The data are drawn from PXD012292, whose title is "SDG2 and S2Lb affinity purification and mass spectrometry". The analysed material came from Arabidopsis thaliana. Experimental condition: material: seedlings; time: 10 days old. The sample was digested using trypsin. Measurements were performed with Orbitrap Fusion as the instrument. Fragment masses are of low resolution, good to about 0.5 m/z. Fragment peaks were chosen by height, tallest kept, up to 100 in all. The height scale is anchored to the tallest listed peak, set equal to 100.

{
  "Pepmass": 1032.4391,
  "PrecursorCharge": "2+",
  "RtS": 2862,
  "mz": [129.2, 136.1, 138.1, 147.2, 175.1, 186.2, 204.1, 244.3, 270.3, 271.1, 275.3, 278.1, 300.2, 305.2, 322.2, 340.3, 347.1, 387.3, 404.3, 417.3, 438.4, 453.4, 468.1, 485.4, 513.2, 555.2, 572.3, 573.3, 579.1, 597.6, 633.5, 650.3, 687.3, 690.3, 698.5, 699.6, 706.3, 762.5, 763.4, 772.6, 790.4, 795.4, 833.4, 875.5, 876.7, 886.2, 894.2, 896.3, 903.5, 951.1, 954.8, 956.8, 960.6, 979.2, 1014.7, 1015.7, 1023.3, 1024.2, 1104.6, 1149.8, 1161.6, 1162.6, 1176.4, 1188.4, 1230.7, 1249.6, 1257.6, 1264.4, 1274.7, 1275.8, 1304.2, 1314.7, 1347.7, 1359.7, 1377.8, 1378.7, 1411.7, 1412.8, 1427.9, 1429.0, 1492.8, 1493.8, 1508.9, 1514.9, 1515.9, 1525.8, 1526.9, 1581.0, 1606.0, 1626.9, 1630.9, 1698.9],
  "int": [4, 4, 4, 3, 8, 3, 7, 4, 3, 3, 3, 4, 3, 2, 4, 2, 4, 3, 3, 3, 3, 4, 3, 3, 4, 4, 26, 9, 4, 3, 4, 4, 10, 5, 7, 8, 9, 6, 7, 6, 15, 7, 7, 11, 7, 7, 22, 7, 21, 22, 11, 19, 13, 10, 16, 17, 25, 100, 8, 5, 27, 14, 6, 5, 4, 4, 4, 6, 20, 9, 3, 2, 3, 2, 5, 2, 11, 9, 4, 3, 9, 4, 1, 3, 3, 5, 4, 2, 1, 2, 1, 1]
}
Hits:
1. YNC[+57.0215]TNHINSC[+57.0215]IDSYFR: secure, 99%
Molecular formula: C87H126N26O29S2
Mass error: +0.5 ppm
Bond coverage: 13 of 15
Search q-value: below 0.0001
Protein's organism: Arabidopsis thaliana
Measured neutral mass: 2062.864 Da
Labelled peaks: y1 175.1; y2 322.2; y3 485.4; y4 572.3; y5 687.3; y7 960.6; y9 1161.6; y10 1274.7; y11 1411.7; y11²⁺ 706.3; y12 1525.8; y12²⁺ 763.4; y13 1626.9; y14²⁺ 894.2; y15²⁺ 951.1; b2 278.1; b3 438.4; b6 790.4; b7 903.5; b9 1104.6; b11 1377.8; b12 1492.8; y2-NH3 305.2; y10-NH3 1257.6; b11-H2O 1359.7; a6 762.5; a7 875.5; precursor-H2O²⁺ 1023.3; y4+i 573.3; y9+i 1162.6; y10+i 1275.8; b11+i 1378.7; y11+i 1412.8; b12+i 1493.8; y12+i 1526.9